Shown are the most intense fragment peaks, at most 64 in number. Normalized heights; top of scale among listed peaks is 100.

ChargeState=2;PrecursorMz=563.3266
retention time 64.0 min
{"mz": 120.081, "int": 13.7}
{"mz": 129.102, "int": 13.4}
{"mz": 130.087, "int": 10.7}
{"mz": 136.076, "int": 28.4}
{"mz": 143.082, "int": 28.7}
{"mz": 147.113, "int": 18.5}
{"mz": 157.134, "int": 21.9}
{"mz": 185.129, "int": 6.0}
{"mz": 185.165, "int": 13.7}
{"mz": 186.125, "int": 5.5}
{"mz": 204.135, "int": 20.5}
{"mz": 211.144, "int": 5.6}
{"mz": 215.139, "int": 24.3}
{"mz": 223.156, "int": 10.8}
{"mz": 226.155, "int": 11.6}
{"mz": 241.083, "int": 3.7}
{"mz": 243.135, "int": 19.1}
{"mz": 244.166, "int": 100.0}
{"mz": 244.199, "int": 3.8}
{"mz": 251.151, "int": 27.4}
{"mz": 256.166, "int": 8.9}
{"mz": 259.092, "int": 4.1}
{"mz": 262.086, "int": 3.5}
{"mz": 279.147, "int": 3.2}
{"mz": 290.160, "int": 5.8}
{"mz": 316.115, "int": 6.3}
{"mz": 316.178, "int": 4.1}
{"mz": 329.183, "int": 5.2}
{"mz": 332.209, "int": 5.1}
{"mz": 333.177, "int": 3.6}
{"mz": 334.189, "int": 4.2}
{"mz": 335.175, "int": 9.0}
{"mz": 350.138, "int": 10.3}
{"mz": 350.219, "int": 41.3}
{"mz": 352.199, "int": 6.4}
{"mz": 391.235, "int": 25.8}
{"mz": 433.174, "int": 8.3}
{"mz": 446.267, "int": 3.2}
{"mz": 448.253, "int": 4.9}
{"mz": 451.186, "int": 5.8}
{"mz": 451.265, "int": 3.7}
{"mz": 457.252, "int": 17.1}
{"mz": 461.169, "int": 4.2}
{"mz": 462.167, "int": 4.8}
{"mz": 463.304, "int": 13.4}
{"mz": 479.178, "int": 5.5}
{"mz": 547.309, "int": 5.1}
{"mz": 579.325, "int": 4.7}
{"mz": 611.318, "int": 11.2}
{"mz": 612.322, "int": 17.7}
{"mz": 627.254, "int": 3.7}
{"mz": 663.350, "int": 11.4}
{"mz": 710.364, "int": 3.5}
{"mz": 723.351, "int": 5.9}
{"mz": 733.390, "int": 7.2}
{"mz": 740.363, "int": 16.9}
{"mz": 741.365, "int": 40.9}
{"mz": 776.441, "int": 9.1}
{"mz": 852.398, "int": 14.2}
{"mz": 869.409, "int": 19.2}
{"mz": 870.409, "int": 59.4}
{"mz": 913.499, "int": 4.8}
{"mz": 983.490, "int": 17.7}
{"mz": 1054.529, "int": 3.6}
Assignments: 147.113: y1 | 335.175: y2 | 663.350: y5 | 776.441: y6 | 913.499: y7 | 457.252: y7++ | 350.219: b3 | 463.304: b4 | 129.102: y1-H2O | 130.087: y1-NH3 | 332.209: b3-H2O | 185.165: a2
Sequences that fit:
#1 VIHLTNLM(cam)K (0.75)
Measured neutral mass: 1124.639 Da

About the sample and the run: Sample species: Bombyx mori. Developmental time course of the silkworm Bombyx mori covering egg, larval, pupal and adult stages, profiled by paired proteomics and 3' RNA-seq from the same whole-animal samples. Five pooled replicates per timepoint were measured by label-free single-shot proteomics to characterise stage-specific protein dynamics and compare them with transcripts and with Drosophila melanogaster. Protein digestion was performed with trypsin. Instrument and fragmentation method: Orbitrap Exploris 480, HCD.